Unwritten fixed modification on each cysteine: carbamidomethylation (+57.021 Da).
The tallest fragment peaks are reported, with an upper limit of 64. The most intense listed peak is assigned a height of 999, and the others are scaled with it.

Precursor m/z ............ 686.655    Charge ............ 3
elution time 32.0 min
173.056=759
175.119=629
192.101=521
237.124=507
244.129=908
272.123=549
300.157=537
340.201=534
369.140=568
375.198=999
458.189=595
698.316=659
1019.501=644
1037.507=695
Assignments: y1 at 175.119, y3 at 375.198, y6 at 698.316, y9 at 1037.507, b2 at 173.056, b3 at 272.123, b5 at 458.189, y9-H2O at 1019.501, b4-H2O at 369.140, a3 at 244.129, int DAI at 300.157
Possible identities: {"N[Deamidated]GVDAIYTADPNKHADAER": "highly likely"}
Elemental formula: C86H132N26O33
Matched intensity: 83%
Source protein: UMP kinase (pyrH, A0ACD4B1L8)
Location: 162-180
Measured neutral mass: 2056.943 Da

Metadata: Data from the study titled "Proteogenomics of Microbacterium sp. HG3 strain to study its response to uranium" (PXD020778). Sample organism: Microbacterium sp. The sample: strain: HG3. Digestion was done with trypsin. Measured on Q Exactive HF.